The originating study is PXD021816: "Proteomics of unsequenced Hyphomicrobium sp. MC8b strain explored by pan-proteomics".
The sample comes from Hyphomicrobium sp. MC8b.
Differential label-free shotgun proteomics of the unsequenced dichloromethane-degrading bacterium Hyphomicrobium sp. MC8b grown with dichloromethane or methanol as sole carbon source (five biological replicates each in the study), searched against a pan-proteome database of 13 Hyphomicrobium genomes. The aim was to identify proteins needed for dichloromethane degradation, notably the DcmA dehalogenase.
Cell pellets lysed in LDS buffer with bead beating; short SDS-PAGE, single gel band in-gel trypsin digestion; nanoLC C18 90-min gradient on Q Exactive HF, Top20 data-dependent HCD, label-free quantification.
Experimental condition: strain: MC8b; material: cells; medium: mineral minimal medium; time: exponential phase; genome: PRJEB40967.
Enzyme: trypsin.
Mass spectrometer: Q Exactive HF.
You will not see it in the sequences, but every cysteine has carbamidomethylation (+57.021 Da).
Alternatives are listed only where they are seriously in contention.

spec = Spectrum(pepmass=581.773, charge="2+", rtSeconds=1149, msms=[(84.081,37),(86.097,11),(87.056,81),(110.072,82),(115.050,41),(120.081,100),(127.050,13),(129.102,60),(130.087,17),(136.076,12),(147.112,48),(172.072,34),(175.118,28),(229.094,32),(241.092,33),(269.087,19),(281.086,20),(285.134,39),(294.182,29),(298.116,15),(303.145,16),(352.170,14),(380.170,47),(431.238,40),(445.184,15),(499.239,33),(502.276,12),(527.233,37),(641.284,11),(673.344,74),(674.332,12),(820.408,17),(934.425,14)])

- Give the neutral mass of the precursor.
  The m/z less the proton mass (1.00728), all multiplied by 2, is 1161.531 Da.

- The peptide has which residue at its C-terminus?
  Lysine, written K.

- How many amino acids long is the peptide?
  12 residues.

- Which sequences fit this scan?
  GGNGGFGNAHFK
Estimated confidence: near certain, 99%
Also possible: none

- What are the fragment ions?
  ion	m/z
y_1 +K	147.112
y_2 +F	294.182
y_3 +H	431.238
y_4 +A	502.276
y_6 +GN	673.344
y_7 +F	820.408
b_2 +GG	115.050
b_3 +N	229.094
y_1-H2O	129.102
y_1-NH3	130.087
b_4-NH3	269.087
a_2	87.056
int. GN	172.072
int. HF	285.134
int. GNAH	380.170
imm K-NH3	84.081
imm H	110.072
imm F	120.081

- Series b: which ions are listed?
  b2 and b3.

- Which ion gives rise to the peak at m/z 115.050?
  The ion observed at m/z 115.050 is b_2. It represents the first 2 residues (GG), charge 1+.

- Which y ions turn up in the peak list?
  y1, y2, y3, y4, y6 and y7.